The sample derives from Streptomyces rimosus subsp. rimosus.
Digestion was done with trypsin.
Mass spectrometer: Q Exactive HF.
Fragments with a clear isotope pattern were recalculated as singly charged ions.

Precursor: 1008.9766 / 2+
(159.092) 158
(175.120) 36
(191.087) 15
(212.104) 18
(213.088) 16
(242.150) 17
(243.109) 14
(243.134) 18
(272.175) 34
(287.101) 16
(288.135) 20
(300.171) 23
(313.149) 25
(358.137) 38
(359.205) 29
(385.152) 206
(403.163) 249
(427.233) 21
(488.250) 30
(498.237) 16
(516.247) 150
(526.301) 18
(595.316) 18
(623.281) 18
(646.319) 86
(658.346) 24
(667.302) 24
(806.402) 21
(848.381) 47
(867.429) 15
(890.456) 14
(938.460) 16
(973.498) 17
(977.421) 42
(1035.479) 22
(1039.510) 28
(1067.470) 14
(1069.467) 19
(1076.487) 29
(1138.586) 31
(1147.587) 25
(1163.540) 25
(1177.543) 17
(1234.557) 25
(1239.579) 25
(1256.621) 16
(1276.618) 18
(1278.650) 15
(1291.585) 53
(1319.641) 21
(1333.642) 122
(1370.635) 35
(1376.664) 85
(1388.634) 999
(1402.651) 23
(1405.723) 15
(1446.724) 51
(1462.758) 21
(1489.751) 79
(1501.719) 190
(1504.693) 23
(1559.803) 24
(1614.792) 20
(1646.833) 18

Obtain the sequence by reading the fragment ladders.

The precursor sits at m/z 1008.9766 with charge 2+, so the neutral mass is 2015.939 Da.

The y ladder begins at 19.018 (water plus a proton) and is read from the C-terminus:
y1 175.120: +156.102 = R
y2 272.175: +97.055 = P
y3 359.205: +87.030 = S
y4 488.250: +129.045 = E
y6 646.319: +158.069 = possibly A + S, or G + T
y8 848.381: +202.062 = possibly A + M, or D + S
y9 977.421: +129.040 = E
y10 1076.487: +99.066 = V
y11 1177.543: +101.056 = T
y12 1234.557: +57.014 = G
y13 1291.585: +57.028 = G
y14 1388.634: +97.049 = P
y15 1501.719: +113.085 = L/I
y16 1614.792: +113.073 = L/I
Beyond the last y ion, up to the whole peptide (MH+): 402.15 = an unread stretch

b series from the N-terminal end, starting value H+ (1.007):
b 403.163: +402.156 = an unread stretch
b 516.247: +113.084 = L/I
b 1256.621: +740.374 = an unread stretch

Across the two ladders, b 1256.621 to the complement of y 848.381: 87.05 = S
Across the two ladders, b 1256.621 to the complement of y 646.319: 115.01 = D

So far the sequence reads [gap 402.156]LLPGGTVESD[gap 158.069]ESPR, with masses in place of the unread parts. L stands for leucine or isoleucine, which have the same mass.

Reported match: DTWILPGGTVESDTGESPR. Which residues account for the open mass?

402.156 = DTW (calculated 402.154)
158.069 = TG (calculated 158.069)
Its calculated mass is 2015.944 Da, and the precursor gives 2015.939.

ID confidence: 0.99
Peak assignments: y1 175.120, y2 272.175, y3 359.205, y4 488.250, y6 646.319, y8 848.381, y9 977.421, y10 1076.487, y11 1177.543, y12 1234.557, y13 1291.585, y14 1388.634, y15 1501.719, y16 1614.792, b3 403.163, b4 516.247, b12 1256.621, y14-18 1370.635, b3-18 385.152, b4-18 498.237, int(PGG) 212.104, int(TW) 288.135, int(WI) 300.171, int(PGGT) 313.149, immonium W 159.092